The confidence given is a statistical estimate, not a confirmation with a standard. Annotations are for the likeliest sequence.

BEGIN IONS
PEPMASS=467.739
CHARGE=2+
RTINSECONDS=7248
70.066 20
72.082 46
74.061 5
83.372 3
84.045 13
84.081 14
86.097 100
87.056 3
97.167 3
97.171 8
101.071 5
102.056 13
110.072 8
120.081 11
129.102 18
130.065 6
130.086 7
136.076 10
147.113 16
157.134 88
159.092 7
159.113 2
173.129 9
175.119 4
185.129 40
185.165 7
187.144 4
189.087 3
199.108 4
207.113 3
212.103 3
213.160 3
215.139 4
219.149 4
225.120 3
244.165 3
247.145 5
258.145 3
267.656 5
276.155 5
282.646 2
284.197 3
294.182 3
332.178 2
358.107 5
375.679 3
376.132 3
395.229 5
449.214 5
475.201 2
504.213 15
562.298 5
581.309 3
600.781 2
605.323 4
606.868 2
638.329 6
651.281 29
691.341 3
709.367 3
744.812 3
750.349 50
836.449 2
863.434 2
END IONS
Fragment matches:
imm V	72.082
imm E-H2O	84.045
imm K-NH3	84.081
imm L/I	86.097
imm E	102.056
imm F	120.081
y(1)-H2O+	129.102
y(1)-NH3+	130.086
y(1)+	147.113
a(2)+	157.134
b(2)+	185.129
int(LV-CO)	185.165
int(LV)	213.160
int(VF-CO)	219.149
int(VF)	247.145
y(2)-H2O+	258.145
y(2)+	276.155
b(3)+	284.197
int(C[Nethylmaleimide]E)	358.107
y(5)++	375.679
int(FC[Nethylmaleimide])	376.132
int(VFC[Nethylmaleimide])	475.201
y(3)+	504.213
y(4)+	651.281
y(5)+	750.349
y(6)+	863.434
Top hit: ALVFC[Nethylmaleimide]EK (almost certain, 99%)
Bond coverage: 6 of 6
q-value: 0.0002
Protein's organism: Drosophila melanogaster
Precursor neutral mass: 933.463 Da
Order not fixed by the main ion series: none

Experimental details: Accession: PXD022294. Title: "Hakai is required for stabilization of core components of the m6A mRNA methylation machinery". This sample is of Drosophila melanogaster origin. Recorded for this sample: strain: S2R+; material: cells; genotype: control knockdown (lacZ dsRNA). Proteolysis: trypsin. Recorded with HCD fragmentation (instrument: Q Exactive Plus).